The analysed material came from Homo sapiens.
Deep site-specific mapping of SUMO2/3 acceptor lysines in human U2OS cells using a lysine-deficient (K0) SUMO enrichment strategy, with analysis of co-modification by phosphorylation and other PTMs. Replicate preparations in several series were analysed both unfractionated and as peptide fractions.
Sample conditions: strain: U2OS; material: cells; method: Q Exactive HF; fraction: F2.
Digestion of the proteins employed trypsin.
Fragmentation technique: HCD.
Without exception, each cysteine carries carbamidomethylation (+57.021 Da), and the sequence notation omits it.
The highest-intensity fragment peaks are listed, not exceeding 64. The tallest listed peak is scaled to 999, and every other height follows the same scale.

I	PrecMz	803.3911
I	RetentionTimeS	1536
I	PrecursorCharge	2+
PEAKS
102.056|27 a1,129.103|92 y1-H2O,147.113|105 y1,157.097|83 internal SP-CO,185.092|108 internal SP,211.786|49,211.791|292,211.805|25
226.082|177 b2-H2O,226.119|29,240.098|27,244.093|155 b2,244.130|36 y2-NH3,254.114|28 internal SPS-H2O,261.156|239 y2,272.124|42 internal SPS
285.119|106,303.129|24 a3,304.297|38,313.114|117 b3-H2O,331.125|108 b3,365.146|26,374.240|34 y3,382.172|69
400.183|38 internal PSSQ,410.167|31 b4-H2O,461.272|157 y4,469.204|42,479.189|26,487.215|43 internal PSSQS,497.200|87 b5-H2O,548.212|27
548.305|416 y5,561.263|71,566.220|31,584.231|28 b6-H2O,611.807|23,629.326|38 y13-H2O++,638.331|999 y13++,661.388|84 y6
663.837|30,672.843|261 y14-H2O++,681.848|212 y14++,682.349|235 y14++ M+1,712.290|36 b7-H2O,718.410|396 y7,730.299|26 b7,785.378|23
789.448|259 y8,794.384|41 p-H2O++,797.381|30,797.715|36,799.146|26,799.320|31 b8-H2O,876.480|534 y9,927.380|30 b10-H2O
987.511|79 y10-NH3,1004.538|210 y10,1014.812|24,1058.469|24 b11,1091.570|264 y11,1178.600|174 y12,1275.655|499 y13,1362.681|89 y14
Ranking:
1) ENSPSSQSAGLSSINK [99%]
Mods: none
Calculated monoisotopic mass: 1604.7642 Da
Bonds covered: 14 of 15
Source protein: Zinc finger protein 106 (ZNF106, Q9H2Y7)
Position in protein: 1277-1292
Protein's organism: Homo sapiens
Observed mass: 1604.768 Da
Stretches of unproven order: E1-N2